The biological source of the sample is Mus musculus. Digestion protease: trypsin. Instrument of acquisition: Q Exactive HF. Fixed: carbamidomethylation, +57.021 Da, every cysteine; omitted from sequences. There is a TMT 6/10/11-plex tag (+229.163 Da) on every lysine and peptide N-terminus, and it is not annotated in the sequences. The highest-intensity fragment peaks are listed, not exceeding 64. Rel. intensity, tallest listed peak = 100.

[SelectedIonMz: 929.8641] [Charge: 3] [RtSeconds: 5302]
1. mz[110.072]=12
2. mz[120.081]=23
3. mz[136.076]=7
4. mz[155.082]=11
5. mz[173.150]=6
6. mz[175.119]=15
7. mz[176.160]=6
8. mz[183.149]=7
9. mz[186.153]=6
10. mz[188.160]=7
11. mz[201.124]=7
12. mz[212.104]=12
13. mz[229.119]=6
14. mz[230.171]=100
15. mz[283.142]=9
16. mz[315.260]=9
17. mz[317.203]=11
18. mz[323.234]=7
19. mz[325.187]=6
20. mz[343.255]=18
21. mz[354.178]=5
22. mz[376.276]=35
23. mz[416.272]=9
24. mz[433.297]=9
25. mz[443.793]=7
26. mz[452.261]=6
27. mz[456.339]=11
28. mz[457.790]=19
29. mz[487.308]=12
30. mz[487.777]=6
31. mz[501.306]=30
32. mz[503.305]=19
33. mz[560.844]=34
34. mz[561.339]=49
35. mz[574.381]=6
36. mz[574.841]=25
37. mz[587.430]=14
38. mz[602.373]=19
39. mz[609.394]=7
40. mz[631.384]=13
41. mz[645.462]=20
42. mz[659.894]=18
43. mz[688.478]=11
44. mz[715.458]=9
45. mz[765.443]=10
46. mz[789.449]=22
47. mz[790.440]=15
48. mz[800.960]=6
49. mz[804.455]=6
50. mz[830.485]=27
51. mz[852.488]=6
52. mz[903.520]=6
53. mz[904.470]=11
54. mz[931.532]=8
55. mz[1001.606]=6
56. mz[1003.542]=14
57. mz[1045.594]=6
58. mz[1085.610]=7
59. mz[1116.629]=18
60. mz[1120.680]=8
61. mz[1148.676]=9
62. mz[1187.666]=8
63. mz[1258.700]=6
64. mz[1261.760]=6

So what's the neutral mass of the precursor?
Computed: 2786.570 Da. Method: (m/z − 1.00728) × 3.

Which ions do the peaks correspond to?
175.12  y1 +R
561.34  y5
789.45  y7 +LD
904.47  y8 +D
1003.54  y9 +V
1116.63  y10 +L
1187.67  y11 +A
1258.70  y12 +A
587.43  b1 +K
688.48  b2 +T
457.79  b4²⁺ +PE
1001.61  b5 +S
501.31  b5²⁺
1148.68  b6 +F
574.84  b6²⁺
1261.76  b7 +L
631.38  b7²⁺
659.89  b8²⁺ +G
765.44  b10²⁺ +PN
800.96  b11²⁺ +A
1120.68  a6
283.14  int. PNA
354.18  int. PNAA
120.08  imm. F
230.17  cleaved tag

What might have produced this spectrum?
- KTPESFLGPNAALVDLDSLVSR | firm, 99%